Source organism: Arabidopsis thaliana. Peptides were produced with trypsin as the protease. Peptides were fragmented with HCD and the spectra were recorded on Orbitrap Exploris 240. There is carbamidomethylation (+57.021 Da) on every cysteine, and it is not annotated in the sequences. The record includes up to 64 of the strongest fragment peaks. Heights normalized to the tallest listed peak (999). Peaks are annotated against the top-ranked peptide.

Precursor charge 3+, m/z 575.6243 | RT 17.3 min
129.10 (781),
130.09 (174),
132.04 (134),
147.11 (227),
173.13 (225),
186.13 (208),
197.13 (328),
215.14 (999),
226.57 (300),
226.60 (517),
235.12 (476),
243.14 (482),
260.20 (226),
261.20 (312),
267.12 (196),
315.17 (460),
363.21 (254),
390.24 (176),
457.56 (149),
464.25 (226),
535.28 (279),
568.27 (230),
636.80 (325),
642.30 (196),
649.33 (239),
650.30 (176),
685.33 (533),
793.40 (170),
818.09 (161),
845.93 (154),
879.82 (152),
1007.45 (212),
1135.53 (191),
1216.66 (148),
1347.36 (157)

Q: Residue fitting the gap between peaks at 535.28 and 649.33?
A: Subtraction gives 114.05, which matches the residue mass of asparagine (N) (114.04).

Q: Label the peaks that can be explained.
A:
464.25,y4
535.28,y5
649.33,y6
1007.45,y9
1135.53,y10
568.27,y10++
636.80,y11++
685.33,y12++
243.14,b2
215.14,a2

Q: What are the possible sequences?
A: ELLPHKNDENATTSR
Confidence: 99%
Also possible: none found

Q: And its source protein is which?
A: Thylakoid membrane protein TERC, chloroplastic (TERC, F4JZG9), residues 80 to 94; number of other genes with the same peptide: 2.

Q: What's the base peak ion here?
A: m/z 215.14 represents a2, namely the first 2 residues (EL), charge 1+, minus CO.